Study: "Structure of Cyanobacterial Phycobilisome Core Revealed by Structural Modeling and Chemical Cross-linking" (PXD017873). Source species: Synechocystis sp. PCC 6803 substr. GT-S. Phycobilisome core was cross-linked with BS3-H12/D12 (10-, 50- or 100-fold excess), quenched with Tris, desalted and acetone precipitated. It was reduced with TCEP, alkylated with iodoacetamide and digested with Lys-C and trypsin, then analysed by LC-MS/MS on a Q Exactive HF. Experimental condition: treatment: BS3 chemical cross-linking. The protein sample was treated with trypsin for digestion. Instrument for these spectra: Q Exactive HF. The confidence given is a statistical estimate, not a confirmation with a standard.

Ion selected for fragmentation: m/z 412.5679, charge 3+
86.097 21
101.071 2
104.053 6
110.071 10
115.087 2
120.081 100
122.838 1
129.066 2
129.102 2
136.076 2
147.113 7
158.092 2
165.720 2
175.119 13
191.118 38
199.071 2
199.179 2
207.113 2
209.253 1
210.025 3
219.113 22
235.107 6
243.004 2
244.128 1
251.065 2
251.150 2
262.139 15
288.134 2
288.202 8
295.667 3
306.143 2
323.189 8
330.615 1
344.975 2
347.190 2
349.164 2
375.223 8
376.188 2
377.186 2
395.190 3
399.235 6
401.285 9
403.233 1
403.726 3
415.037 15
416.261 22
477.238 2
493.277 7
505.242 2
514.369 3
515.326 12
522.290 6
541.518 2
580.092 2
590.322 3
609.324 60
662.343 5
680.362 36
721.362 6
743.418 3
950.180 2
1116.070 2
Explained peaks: 175.119 -> y(1) +R, 288.202 -> y(2) +L, 416.261 -> y(3) +Q, 515.326 -> y(4) +V, 743.418 -> y(6) +PM, 493.277 -> b(4), 590.322 -> b(5) +P, 295.667 -> b(5)²⁺, 721.362 -> b(6) +M, 158.092 -> y(1)-NH3, 399.235 -> y(3)-NH3, 522.290 -> b(9)-H2O²⁺, 199.179 -> a(2), 86.097 -> imm L/I, 101.071 -> imm Q, 104.053 -> imm M, 110.071 -> imm H
Best match: ILHEPMVQLR
Assignment confidence: 99%
Lower-ranked matches: none
Modifications: none
Chemical formula: C55H94N16O14S
Theoretical neutral mass: 1234.6856 Da
Precursor error: -3.0 ppm
Matched intensity: 25%
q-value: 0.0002
Protein: Glutamyl-tRNA reductase (hemA, P28463)
Residues: 390-399
Species: Synechocystis sp.